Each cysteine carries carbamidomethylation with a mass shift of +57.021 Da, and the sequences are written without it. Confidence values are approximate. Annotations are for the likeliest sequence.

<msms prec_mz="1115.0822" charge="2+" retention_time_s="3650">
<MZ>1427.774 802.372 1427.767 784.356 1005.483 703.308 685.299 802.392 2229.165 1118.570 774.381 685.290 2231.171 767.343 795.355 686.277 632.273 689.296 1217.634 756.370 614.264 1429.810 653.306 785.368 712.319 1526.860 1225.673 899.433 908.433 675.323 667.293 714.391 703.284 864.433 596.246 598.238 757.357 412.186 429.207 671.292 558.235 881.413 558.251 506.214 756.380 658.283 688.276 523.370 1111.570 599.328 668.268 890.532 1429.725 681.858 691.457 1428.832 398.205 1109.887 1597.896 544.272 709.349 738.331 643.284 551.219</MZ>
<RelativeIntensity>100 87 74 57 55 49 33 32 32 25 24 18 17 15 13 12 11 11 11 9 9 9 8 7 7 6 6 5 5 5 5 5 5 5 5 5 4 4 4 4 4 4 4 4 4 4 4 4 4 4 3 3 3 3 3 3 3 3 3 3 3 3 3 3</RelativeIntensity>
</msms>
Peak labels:
- b6-18, 614.26
- b6, 632.27
- y5, 667.29
- b7-18, 685.30
- b7-17, 686.28
- b7, 703.31
- y13(2+), 714.39
- y6, 738.33
- a8, 774.38
- b8-18, 784.36
- y7, 795.36
- b8, 802.37
- b9-18, 881.41
- b9, 899.43
- y8, 908.43
- y9, 1005.48
- b11, 1111.57
- y10, 1118.57
- y11, 1217.63
- y13, 1427.77
- y14, 1526.86
- y15, 1597.90
Possible identities:
1. EMLGSNAVPIVLPIGAEEDFK 0.99
Modified residues: none
Molecular formula: C100H161N23O32S
Precursor error: +4.5 ppm
Share of listed intensity explained: 60%
Bond coverage: 11 of 20
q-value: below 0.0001
Source protein: Elongation factor G (fusA, A0A3M7LG00)
Species: Chryseobacterium nematophagum
Observed mass: 2228.150 Da

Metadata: Sampled organism(s): Chryseobacterium nematophagum. Sample details: material: culture supernatant (secreted proteins); time: overnight culture; extract: TCA precipitation. The sample was digested using trypsin. Instrument | timsTOF HT.